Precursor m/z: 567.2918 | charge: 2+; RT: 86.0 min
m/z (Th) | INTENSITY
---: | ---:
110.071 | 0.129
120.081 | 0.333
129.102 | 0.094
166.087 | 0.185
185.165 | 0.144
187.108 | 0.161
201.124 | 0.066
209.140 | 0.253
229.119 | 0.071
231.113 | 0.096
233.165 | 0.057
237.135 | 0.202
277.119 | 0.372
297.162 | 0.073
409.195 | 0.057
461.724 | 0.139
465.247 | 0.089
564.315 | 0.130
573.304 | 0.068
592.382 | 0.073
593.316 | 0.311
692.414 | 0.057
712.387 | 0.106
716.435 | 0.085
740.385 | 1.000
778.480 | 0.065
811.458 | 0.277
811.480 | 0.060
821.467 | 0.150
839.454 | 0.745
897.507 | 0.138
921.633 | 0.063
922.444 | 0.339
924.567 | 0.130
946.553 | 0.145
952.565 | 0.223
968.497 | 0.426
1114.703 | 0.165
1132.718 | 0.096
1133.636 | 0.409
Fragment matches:
166.087  y1 +F
409.195  b3 +RHD
593.316  b5 +IA
297.162  b5++
740.385  b6 +F
839.454  b7 +V
968.497  b8 +E
277.119  y2-H2O
712.387  a6
811.458  a7
201.124  int DI-CO
229.119  int DI
110.071  Imm-H
120.081  Imm-F
Peptide candidates: {"RHDIAFVEF": "99%"}
Modifications: none
Elemental formula: C53H76N14O14
Monoisotopic mass: 1132.5665 Da
Matched intensity: 53%
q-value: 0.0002
Residues the ladder does not order: R1-D3, I4-A5

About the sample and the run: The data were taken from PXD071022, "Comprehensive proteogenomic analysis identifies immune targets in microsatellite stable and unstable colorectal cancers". Organism(s): Homo sapiens. Sample conditions: material: primary tumor tissue (colon); clinical group: colorectal adenocarcinoma; extract: HLA class I peptides (W6/32 immunoprecipitation). Prep note: protease digestion skipped. These spectra were measured on Orbitrap Ascend.